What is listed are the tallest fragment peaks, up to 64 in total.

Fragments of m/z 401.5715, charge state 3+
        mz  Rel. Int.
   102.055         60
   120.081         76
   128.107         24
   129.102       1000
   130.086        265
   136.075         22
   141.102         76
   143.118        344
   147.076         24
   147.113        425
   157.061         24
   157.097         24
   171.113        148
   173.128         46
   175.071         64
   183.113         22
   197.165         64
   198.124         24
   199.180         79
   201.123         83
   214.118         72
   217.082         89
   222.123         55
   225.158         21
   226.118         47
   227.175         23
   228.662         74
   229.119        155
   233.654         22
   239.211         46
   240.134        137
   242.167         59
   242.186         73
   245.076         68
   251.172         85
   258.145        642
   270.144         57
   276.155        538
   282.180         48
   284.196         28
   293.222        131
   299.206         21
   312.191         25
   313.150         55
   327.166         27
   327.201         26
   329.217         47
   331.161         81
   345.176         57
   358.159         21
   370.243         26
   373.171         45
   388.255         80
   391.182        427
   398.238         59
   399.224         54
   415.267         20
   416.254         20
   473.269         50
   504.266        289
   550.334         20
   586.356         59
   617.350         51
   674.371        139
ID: LKSSIGLIN[+0.9840]EK
Confidence in the match: 99%
Modifications: deamidation on N9 | Molecular formula: C53H95N13O18 | Calculated mass: 1201.6918 Da | Error: +0.7 ppm | Share of listed intensity explained: 79% | Bonds covered: 9 of 10 | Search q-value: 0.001 | From protein: BPI fold-containing family B member 1 (BPIFB1, Q8TDL5) | Taxon: Homo sapiens
Explained peaks: y1-H2O 129.102; y2-H2O 258.145; y2 276.155; y3 391.182; y1 147.113; internal IG-CO 143.118; y4 504.266; y1-NH3 130.086; internal IN[+0.9840] 229.119; internal IG 171.113; y6 674.371; internal N[+0.9840]E-CO 217.082; internal SI 201.123; a4 388.255; internal LI-CO 199.180; b2 242.186; internal N[+0.9840]E 245.076; internal SS 175.071; Imm-E 102.055; b6 586.356; b4-H2O 398.238; internal SSIG 345.176; b4-NH3 399.224; y5 617.350; b3 329.217; internal SI-CO 173.128; y3-H2O 373.171; internal IGL 284.196; b3-NH3 312.191; internal SS-CO 147.076; internal SS-H2O 157.061; internal LI 227.175; internal SI-H2O 183.113; internal IN[+0.9840]E 358.159; b2-NH3 225.158; b4 416.254

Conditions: Source organism: Homo sapiens. Sample conditions: material: well-differentiated pediatric bronchial epithelial cell culture secretome; time: 96 hours post-infection. The digest was prepared with trypsin. Measured on Q Exactive (HCD).